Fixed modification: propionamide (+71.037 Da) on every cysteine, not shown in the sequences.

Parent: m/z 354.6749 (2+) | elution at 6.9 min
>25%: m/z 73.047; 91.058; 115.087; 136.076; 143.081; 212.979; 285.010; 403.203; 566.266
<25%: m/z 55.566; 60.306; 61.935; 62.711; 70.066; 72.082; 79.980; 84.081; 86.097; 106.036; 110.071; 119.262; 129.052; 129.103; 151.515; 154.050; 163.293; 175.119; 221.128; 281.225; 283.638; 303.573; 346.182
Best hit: AAYGGGGR [very high, 98%]
Mods: none; Formula: C29H45N11O10; Precursor mass error: +0.2 ppm; Share of listed intensity explained: 46%; Bonds covered: 4 of 7; From protein: Pyruvate carboxylase, mitochondrial (PC, Q29RK2); Protein's organism: Bos taurus; Neutral mass: 707.335 Da
Peaks accounted for:
a2: 115.09
immonium Y: 136.08
b2: 143.08
y1: 175.12
y6(2+): 283.64
y4: 346.18
y5: 403.20
y6: 566.27

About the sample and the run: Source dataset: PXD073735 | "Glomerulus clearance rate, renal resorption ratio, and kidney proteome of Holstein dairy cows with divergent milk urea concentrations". In terms of species, the sample is from Bos taurus. Sample conditions: strain: German Holstein; material: kidney cortex and medulla; medium: total mixed ration, 15% crude protein. Enzymatic digestion was performed using trypsin. Spectra from Q Exactive HF.